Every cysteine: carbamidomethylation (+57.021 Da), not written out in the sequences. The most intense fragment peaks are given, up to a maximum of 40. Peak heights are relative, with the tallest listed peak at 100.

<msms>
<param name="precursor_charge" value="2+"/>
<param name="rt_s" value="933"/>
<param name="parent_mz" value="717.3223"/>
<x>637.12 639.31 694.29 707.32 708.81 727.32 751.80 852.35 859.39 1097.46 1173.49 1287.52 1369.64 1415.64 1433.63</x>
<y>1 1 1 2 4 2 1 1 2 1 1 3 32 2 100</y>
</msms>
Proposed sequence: SM[+15.9949]RESSTGASYNK (fairly confident)
Molecular formula: C56H92N18O24S
Monoisotopic mass: 1432.6253 Da
Share of listed intensity explained: 74%
Cleavages seen: 5 of 12
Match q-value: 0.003
Neutral mass: 1432.630 Da
Peptide ends: one end was not made by the enzyme
Ion assignments: 639.31 -> y(6) | 694.29 -> b(6) | 708.81 -> precursor-NH3^2 | 852.35 -> b(8) | 859.39 -> b(9)-CH4SO | 1173.49 -> b(11) | 1287.52 -> b(12) | 1433.63 -> precursor

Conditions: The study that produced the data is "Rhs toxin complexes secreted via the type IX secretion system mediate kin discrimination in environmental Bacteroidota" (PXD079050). Material from Chryseobacterium nematophagum was analysed. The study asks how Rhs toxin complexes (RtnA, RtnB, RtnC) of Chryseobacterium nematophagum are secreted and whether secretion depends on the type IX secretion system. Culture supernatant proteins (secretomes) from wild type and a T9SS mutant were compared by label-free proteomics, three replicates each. Conditions of this sample: material: culture supernatant (secreted proteins); genotype: wild type; time: overnight culture; extract: TCA precipitation. Proteins were proteolysed with trypsin. Source instrument: timsTOF HT.